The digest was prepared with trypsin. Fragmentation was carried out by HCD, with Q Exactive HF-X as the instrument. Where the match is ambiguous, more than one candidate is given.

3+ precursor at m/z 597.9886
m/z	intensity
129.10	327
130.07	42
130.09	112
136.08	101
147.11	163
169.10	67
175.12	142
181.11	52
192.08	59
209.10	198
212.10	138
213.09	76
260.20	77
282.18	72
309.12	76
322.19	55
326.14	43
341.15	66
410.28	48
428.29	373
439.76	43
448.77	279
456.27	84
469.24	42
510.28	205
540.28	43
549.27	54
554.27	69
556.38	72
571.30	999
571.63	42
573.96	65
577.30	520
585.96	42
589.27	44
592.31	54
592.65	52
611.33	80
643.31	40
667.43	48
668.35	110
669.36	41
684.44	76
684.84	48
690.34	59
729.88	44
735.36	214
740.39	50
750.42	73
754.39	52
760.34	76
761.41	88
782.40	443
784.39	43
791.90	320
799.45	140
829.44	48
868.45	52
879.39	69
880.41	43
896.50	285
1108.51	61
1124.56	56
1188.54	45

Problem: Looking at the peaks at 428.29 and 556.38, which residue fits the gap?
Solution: It works out to 128.09, which fits lysine (K) (residue mass 128.09).

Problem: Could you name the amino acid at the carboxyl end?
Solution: K = lysine.

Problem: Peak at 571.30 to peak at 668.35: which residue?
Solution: Gap: 97.05 | Match: proline (P) | Residue mass: 97.05

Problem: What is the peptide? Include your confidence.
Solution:
1. RLWDPNNPDQKPALK (99%)

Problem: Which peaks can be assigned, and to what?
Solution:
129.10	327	y1-H2O
130.07	42	n/a
130.09	112	y1-NH3
136.08	101	n/a
147.11	163	y1
169.10	67	int. PA
175.12	142	n/a
181.11	52	n/a
192.08	59	n/a
209.10	198	n/a
212.10	138	int. PN
213.09	76	int. DP
260.20	77	y2
282.18	72	int. PAL
309.12	76	n/a
322.19	55	n/a
326.14	43	int. PNN
341.15	66	int. PDQ
410.28	48	y4-H2O
428.29	373	y4
439.76	43	y8-H2O++
448.77	279	y8++
456.27	84	b3
469.24	42	int. PDQK
510.28	205	n/a
540.28	43	n/a
549.27	54	n/a
554.27	69	b4-NH3
556.38	72	y5
571.30	999	b4
571.63	42	n/a
573.96	65	n/a
577.30	520	n/a
585.96	42	n/a
589.27	44	n/a
592.31	54	p-NH3+++
592.65	52	n/a
611.33	80	y11++
643.31	40	n/a
667.43	48	y6-NH3
668.35	110	b5
669.36	41	n/a
684.44	76	y6
684.84	48	n/a
690.34	59	n/a
729.88	44	n/a
735.36	214	n/a
740.39	50	n/a
750.42	73	n/a
754.39	52	n/a
760.34	76	n/a
761.41	88	n/a
782.40	443	b6
784.39	43	n/a
791.90	320	n/a
799.45	140	y7
829.44	48	n/a
868.45	52	n/a
879.39	69	n/a
880.41	43	n/a
896.50	285	n/a
1108.51	61	b9
1124.56	56	n/a
1188.54	45	n/a

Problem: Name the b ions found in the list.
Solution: b3, b4, b5, b6 and b9.

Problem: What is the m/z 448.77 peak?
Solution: The identity of the m/z 448.77 peak is y8++: the last 8 residues (PDQKPALK), charge 2+.

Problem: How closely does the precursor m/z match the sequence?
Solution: Calculation gives m/z 597.9882, hence an error of +0.7 ppm.